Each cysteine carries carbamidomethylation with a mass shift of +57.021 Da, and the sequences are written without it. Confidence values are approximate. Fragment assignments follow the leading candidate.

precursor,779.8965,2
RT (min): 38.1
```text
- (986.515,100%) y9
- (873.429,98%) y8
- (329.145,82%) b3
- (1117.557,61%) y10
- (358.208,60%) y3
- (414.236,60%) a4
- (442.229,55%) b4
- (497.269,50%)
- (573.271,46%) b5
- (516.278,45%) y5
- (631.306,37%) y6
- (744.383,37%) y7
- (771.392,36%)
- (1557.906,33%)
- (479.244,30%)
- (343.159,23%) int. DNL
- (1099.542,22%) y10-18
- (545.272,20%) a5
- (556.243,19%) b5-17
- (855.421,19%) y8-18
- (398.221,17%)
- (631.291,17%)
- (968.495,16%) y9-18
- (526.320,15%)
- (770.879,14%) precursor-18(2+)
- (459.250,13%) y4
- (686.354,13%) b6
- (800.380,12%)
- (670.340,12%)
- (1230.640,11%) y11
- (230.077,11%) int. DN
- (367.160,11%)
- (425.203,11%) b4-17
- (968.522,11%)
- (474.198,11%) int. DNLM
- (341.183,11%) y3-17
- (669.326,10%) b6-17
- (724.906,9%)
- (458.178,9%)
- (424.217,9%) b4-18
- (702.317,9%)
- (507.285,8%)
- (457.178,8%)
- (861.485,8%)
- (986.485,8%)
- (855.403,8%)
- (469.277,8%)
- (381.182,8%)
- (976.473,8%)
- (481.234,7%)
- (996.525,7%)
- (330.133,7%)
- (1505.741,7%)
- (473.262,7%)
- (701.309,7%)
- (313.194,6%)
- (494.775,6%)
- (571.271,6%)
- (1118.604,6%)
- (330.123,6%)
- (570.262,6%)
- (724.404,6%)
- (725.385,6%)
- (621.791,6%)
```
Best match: VDNLMIELDGTPNK
Est. probability: 0.99
Formula: C66H111N17O24S
Calculated mass: 1557.7709 Da
Mass error: +4.9 ppm
Matched intensity: 68%
Bonds covered: 9 of 13
Order taken from the database: V1-N3, P12-K14

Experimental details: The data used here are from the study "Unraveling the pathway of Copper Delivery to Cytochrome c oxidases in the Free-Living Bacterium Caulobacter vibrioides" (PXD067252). This sample is of Caulobacter vibrioides NA1000 origin. Recorded for this sample: strain: NA1000; material: whole cells. Digested with trypsin. Mass spectrometer used: timsTOF Pro.